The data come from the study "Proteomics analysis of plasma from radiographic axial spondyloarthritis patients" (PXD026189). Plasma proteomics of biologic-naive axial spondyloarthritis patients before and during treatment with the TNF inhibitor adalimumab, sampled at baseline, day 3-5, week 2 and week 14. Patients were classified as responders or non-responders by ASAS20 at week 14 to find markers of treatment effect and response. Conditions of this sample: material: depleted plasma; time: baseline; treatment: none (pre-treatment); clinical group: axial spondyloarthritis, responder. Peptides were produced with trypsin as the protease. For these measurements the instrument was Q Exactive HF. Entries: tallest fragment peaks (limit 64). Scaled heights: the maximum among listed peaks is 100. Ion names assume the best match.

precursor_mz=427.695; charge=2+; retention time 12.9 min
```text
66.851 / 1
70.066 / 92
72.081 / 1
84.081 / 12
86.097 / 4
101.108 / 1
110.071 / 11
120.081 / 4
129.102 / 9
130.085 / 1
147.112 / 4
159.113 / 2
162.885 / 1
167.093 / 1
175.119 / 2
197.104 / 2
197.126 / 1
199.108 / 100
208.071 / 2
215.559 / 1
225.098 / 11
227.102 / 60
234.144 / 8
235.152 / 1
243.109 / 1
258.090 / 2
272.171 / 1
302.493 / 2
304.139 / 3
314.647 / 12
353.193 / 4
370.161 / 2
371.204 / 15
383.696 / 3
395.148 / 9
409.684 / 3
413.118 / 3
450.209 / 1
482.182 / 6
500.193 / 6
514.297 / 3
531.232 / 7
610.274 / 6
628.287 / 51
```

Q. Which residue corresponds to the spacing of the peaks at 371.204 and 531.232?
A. A residue mass of 160.031, that of cysteine (C) with carbamidomethylation, matches the observed gap of 160.028.

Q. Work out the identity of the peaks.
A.
a2	199.108
imm P	70.066
b2	227.102
y5	628.287
y3	371.204
y5^2	314.647
imm K-NH3	84.081
int(HS)	225.098
imm H	110.071
y1-H2O	129.102
int(PC(+57.02)H)	395.148
y2	234.144
y4	531.232
int(PC(+57.02)HS)	482.182
y5-H2O	610.274
y1	147.112
y3-H2O	353.193
int(PC(+57.02))	258.090
y6-H2O^2	370.161
int(HS-CO)	197.104
y1-NH3	130.085
imm K	101.108

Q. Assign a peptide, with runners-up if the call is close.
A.
* PEPC(+57.02)HSK [98%]

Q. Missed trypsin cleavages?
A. No missed cleavages.

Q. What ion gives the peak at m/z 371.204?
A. For m/z 371.204, the assignment is y3: the last 3 residues (HSK), charge 1+.

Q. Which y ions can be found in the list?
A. y1, y2, y3, y4 and y5.

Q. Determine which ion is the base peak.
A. The peak at m/z 199.108 comes from a2, that is, the first 2 residues (PE), charge 1+, minus CO.